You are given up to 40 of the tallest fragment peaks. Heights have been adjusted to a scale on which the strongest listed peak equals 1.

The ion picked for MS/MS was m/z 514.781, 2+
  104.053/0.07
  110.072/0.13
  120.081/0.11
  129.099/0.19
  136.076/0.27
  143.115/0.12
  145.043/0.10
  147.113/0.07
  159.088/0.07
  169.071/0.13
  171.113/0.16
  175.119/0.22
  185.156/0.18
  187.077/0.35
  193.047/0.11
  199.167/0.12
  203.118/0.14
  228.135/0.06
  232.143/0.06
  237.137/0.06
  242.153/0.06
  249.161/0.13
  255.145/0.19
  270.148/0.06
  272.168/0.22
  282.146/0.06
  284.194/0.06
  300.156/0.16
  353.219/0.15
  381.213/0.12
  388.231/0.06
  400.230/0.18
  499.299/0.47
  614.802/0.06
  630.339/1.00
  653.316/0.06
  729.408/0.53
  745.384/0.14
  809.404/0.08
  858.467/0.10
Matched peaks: y5 at 630.339, y6 at 729.408, y4 at 499.299, y2 at 272.168, y1 at 175.119, y2-NH3 at 255.145, y3 at 400.230, GL internal at 171.113, b3 at 300.156, b4-H2O at 381.213, Imm-M at 104.053, b3-H2O at 282.146, VQ internal at 228.135
Call: EGLVMVQPR
P(correct): 99%
Lower-ranked matches: -
Formula: C44H77N13O13S | Matched intensity: 52% | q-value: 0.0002 | From protein: Staphylococcal nuclease domain-containing protein 1 (Q90XD9) | Location: 662-670 | Order taken from the database: E1-L3

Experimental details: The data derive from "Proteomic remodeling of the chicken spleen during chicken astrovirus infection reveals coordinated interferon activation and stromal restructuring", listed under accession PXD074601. The sample analysed here came from Gallus gallus. Sample conditions: strain: specific-pathogen-free White Leghorn; material: spleen; time: 4 days post-infection. Enzyme: trypsin. Spectra were acquired on Q Exactive.